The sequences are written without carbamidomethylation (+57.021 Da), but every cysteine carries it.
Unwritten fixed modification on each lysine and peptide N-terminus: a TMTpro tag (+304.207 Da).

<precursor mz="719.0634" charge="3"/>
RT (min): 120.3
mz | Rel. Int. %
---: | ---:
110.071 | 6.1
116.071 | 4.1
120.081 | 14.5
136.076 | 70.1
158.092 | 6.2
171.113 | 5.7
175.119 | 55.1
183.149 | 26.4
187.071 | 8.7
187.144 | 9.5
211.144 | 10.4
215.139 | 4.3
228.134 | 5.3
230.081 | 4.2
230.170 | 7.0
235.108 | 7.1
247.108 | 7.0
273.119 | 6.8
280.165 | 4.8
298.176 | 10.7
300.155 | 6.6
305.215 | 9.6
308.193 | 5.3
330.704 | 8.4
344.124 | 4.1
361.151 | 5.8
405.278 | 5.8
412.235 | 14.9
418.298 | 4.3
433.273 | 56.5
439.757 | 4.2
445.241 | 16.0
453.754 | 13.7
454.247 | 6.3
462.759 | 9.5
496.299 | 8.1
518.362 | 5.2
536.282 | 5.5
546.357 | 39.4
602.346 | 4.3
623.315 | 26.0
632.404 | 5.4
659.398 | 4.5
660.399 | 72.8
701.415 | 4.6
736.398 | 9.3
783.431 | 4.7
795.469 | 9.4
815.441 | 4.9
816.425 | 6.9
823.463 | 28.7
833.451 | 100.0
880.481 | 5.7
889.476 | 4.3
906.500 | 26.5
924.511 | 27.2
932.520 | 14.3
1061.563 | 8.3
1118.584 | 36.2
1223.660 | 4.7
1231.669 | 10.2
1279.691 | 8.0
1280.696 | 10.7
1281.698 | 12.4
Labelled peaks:
y1+ +R 175.119
y4+ +FVD 536.282
y5+ +S 623.315
y6+ +I 736.398
y7+ +P 833.451
y8+ +V 932.520
y9+ +E 1061.563
y10+ +G 1118.584
y11+ +I 1231.669
b1+ +Q 433.273
b2+ +L 546.357
b3+ +N 660.399
b4+ +Y 823.463
b5+ +T 924.511
b8+ +IGE 1223.660
y1-NH3+ 158.092
y2-NH3+ 273.119
y7-H2O+ 815.441
y7-NH3+ 816.425
b5-H2O+ 906.500
a1+ 405.278
a2+ 518.362
a3+ 632.404
a4+ 795.469
internal-IG 171.113
internal-PI-CO 183.149
internal-GE 187.071
internal-TI-CO 187.144
internal-PI 211.144
internal-TI 215.139
internal-LN 228.134
internal-SF 235.108
internal-PIS-H2O 280.165
internal-PIS 298.176
internal-IGE 300.155
internal-PISF 445.241
imm(F) 120.081
imm(Y) 136.076
intact tag 305.215
Best hit: QLNYTIGEVPISFVDR
Reliability: 0.99
Mods: only the fixed ones
Chemical formula: C92[13C]7H156N22[15N]2O29
Precursor error: +1.8 ppm
Matched intensity: 82%
Bonds covered: 13 of 15
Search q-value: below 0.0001
Measured neutral mass: 2154.168 Da
Order not shown by the fragments: F13-D15

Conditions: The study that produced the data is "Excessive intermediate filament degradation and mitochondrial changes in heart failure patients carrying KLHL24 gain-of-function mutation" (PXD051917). The sample analysed here came from Homo sapiens. The peptides come from proteins digested with trypsin. MS/MS on Orbitrap Exploris 480, fragmentation by HCD.